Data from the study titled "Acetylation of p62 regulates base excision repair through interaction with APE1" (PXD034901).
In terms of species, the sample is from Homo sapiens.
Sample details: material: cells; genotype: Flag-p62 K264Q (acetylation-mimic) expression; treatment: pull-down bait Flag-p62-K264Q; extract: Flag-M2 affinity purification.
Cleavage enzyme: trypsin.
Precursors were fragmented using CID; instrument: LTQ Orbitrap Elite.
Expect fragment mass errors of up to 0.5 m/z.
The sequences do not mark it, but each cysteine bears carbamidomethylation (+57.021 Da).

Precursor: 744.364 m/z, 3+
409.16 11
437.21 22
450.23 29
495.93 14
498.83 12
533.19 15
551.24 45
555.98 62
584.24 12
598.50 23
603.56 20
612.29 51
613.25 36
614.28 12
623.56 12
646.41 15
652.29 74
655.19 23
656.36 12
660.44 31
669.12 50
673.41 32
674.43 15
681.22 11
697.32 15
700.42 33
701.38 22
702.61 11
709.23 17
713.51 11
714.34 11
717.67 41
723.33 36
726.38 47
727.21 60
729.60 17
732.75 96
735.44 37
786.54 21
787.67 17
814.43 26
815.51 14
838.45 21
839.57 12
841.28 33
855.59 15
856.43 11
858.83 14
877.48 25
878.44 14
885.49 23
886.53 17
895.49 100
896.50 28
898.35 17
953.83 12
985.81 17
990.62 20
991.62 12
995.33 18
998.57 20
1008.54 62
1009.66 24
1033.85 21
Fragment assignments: y3+ = 409.16; y7+ = 838.45; y8+ = 895.49; y9+ = 1008.54; y15++ = 841.28; b4+ = 437.21; b5+ = 551.24; b10++ = 555.98; b11++ = 612.29; b12++ = 669.12; b13++ = 697.32; b16++ = 855.59; b18++ = 985.81; y8-H2O+ = 877.48; b5-H2O+ = 533.19; y7+ 13C = 839.57; y8-H2O+ 13C = 878.44; y8+ 13C = 896.50; y9+ 13C = 1009.66
Peptide matches:
1. [+27.9949]-HAAENPGKYNILGTNTIM[+15.9949]DK	fairly high, 85%
2. other	very low, 15%
Mods: formylation on the N-terminus and oxidation on M18 | Chemical formula: C95H151N27O33S | Matched intensity: 36% | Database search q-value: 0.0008 | Protein: Heterogeneous nuclear ribonucleoprotein U (HNRNPU, Q00839) | Location: 517-536 | Observed mass: 2230.070 Da | Order not shown by the fragments: H1-E4, P6-N10, T14-T16, D19-K20